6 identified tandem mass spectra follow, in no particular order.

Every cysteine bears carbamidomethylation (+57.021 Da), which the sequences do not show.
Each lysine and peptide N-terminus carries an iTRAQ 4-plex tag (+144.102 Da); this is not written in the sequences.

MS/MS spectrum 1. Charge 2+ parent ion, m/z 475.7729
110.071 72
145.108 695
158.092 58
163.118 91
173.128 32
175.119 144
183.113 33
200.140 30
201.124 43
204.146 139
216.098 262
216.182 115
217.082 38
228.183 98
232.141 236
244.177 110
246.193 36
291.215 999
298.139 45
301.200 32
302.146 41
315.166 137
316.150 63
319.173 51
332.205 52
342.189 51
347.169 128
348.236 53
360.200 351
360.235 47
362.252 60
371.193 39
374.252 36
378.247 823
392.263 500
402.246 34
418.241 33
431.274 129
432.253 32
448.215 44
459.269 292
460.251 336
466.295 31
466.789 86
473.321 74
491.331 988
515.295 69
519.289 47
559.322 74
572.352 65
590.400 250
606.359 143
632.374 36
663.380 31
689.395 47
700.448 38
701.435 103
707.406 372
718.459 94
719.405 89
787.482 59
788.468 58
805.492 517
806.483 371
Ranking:
#1 SSLTVGSR (highly likely)
Elemental formula: C36[13C]3H71N12[15N]O14
Theoretical neutral mass: 949.5314 Da
Intensity explained: 17%
Bonds covered: 7 of 7
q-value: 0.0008
Residues the ladder does not order: none
Explained peaks: 175.119 is y1 | 418.241 is y4 | 519.289 is y5 | 719.405 is y7 | 232.141 is b1 | 319.173 is b2 | 432.253 is b3 | 632.374 is b5 | 689.395 is b6 | 158.092 is y1-NH3 | 302.146 is y3-NH3 | 515.295 is b4-H2O | 204.146 is a1 | 145.108 is whole tag

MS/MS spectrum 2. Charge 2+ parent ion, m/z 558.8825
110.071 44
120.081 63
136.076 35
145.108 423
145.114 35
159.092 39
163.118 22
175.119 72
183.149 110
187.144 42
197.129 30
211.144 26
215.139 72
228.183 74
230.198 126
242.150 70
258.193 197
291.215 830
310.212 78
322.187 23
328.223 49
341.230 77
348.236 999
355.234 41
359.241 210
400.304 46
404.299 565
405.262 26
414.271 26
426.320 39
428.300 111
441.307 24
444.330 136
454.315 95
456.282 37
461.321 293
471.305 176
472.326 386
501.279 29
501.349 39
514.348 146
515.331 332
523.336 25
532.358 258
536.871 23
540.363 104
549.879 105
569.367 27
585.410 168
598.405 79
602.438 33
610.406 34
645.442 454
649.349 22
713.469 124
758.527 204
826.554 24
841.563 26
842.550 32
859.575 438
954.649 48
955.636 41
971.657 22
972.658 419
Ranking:
#1 LTLLQLK (almost certain)
Elemental formula: C47[13C]6H97N11[15N]2O12
Theoretical neutral mass: 1115.7522 Da
Intensity explained: 64%
Bonds covered: 6 of 6
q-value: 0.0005
Residues the ladder does not order: none
Explained peaks: 291.215 is y1 | 404.299 is y2 | 532.358 is y3 | 645.442 is y4 | 758.527 is y5 | 859.575 is y6 | 258.193 is b1 | 359.241 is b2 | 472.326 is b3 | 585.410 is b4 | 713.469 is b5 | 826.554 is b6 | 514.348 is y3-H2O | 515.331 is y3-NH3 | 841.563 is y6-H2O | 842.550 is y6-NH3 | 341.230 is b2-H2O | 454.315 is b3-H2O | 230.198 is a1 | 444.330 is a3 | 549.879 is p-H2O 2+ | 187.144 is int. TL-CO | 197.129 is int. TL-H2O | 215.139 is int. TL | 242.150 is int. LQ | 310.212 is int. TLL-H2O | 328.223 is int. TLL | 355.234 is int. LLQ | 456.282 is int. TLLQ | 145.108 is whole tag

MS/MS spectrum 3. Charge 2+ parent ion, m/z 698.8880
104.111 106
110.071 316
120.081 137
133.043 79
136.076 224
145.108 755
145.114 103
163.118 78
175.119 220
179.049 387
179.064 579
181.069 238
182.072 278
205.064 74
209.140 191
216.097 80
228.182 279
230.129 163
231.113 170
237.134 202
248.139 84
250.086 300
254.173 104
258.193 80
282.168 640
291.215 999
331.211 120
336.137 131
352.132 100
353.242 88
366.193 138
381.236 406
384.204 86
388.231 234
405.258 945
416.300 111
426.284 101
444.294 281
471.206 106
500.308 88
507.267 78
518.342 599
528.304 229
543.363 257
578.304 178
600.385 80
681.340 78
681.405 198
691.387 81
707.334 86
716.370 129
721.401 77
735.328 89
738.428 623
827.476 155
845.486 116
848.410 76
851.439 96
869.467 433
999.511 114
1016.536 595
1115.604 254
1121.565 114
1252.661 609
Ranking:
#1 HVFMGYLNK (almost certain)
Elemental formula: C60[13C]6H101N15[15N]2O14S
Theoretical neutral mass: 1395.7577 Da
Intensity explained: 56%
Bonds covered: 8 of 8
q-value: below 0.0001
Residues the ladder does not order: none
Explained peaks: 291.215 is y1 | 405.258 is y2 | 518.342 is y3 | 681.405 is y4 | 738.428 is y5 | 869.467 is y6 | 1016.536 is y7 | 1115.604 is y8 | 282.168 is b1 | 381.236 is b2 | 528.304 is b3 | 716.370 is b5 | 388.231 is y2-NH3 | 721.401 is y5-NH3 | 999.511 is y7-NH3 | 254.173 is a1 | 353.242 is a2 | 500.308 is a3 | 336.137 is int. FMG | 352.132 is int. MGY | 110.071 is H immonium | 120.081 is F immonium | 136.076 is Y immonium | 145.108 is whole tag

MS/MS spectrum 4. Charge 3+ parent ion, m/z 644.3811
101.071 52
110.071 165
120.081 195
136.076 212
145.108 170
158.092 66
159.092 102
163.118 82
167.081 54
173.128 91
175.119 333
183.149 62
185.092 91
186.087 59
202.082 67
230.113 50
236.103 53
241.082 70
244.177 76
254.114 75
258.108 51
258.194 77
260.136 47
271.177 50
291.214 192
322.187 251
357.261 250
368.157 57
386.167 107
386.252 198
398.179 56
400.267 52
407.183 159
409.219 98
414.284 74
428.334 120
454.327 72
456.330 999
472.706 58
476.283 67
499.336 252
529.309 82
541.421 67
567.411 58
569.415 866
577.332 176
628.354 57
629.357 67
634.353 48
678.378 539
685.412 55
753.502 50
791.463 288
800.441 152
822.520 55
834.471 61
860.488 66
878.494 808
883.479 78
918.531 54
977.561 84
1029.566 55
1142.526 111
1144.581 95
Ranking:
#1 VLVIPSSNVSITTSTIR (almost certain)
Elemental formula: C82[13C]3H151N22[15N]O27
Theoretical neutral mass: 1930.1221 Da
Intensity explained: 58%
Bonds covered: 12 of 16
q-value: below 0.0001
Residues the ladder does not order: P5-S6, S7-N8, S14-I16
Explained peaks: 175.119 is y1 | 476.283 is y4 | 577.332 is y5 | 678.378 is y6 | 791.463 is y7 | 878.494 is y8 | 977.561 is y9 | 244.177 is b1 | 357.261 is b2 | 456.330 is b3 | 569.415 is b4 | 753.502 is b6 | 158.092 is y1-NH3 | 271.177 is y2-NH3 | 860.488 is y8-H2O | 822.520 is b7-H2O | 428.334 is a3 | 541.421 is a4 | 167.081 is int. PS-H2O | 185.092 is int. PS | 202.082 is int. SN | 386.167 is int. PSSN | 145.108 is whole tag

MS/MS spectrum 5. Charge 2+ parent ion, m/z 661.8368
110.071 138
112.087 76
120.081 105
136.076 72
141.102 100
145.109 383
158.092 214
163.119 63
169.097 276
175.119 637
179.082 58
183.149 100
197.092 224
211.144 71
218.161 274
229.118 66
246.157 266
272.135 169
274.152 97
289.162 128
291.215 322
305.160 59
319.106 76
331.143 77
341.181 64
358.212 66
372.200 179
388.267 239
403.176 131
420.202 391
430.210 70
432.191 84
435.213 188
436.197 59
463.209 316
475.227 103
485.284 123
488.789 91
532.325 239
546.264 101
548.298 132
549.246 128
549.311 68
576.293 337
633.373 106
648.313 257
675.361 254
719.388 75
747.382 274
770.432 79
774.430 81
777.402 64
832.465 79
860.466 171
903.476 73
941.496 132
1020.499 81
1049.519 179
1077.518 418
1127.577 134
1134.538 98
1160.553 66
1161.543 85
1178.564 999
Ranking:
#1 TGCLVVEMGGR (almost certain)
Elemental formula: C51[13C]3H95N16[15N]O17S2
Theoretical neutral mass: 1321.6604 Da
Intensity explained: 51%
Bonds covered: 9 of 10
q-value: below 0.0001
Residues the ladder does not order: none
Explained peaks: 175.119 is y1 | 289.162 is y3 | 420.202 is y4 | 549.246 is y5 | 648.313 is y6 | 747.382 is y7 | 860.466 is y8 | 1020.499 is y9 | 1077.518 is y10 | 246.157 is b1 | 463.209 is b3 | 576.293 is b4 | 675.361 is b5 | 774.430 is b6 | 903.476 is b7 | 158.092 is y1-NH3 | 272.135 is y3-NH3 | 403.176 is y4-NH3 | 218.161 is a1 | 435.213 is a3 | 548.298 is a4 | 229.118 is int. VE | 331.143 is int. GCL | 430.210 is int. GCLV | 112.087 is R-NH3 immonium | 145.109 is whole tag

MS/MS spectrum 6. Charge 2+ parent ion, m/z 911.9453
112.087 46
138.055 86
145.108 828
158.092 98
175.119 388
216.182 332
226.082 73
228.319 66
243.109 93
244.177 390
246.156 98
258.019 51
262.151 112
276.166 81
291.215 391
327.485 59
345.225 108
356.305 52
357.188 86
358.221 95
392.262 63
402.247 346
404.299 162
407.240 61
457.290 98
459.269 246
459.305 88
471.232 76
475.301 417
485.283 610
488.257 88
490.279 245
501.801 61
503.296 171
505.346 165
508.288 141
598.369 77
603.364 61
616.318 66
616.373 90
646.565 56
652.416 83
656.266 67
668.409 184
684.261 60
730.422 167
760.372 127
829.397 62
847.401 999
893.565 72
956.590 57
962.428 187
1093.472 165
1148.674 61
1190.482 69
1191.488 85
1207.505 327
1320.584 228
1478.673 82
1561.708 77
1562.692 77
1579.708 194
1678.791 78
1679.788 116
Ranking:
#1 VTGTLNMDSGSQNQAR (almost certain)
Elemental formula: C69[13C]3H123N24[15N]O28S
Theoretical neutral mass: 1821.8761 Da
Intensity explained: 69%
Bonds covered: 13 of 15
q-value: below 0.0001
Residues the ladder does not order: G10-S11, N13-Q14
Explained peaks: 175.119 is y1 | 246.156 is y2 | 488.257 is y4 | 616.318 is y5 | 760.372 is y7 | 847.401 is y8 | 962.428 is y9 | 1093.472 is y10 | 1207.505 is y11 | 1320.584 is y12 | 1478.673 is y14 | 1579.708 is y15 | 244.177 is b1 | 345.225 is b2 | 402.247 is b3 | 503.296 is b4 | 616.373 is b5 | 730.422 is b6 | 158.092 is y1-NH3 | 357.188 is y3-NH3 | 471.232 is y4-NH3 | 829.397 is y8-H2O | 1190.482 is y11-NH3 | 1561.708 is y15-H2O | 1562.692 is y15-NH3 | 485.283 is b4-H2O | 598.369 is b5-H2O | 216.182 is a1 | 475.301 is a4 | 243.109 is int. QN | 112.087 is R-NH3 immonium | 145.108 is whole tag | 1191.488 is y11-NH3 13C

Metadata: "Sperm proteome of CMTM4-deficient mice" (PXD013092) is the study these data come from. The biological source of the sample is Mus musculus. Sample conditions: material: sperm; itraq mix: Cmtm4 knockout and wild type. For digestion, trypsin was used. Mass spectrometer used: Q Exactive.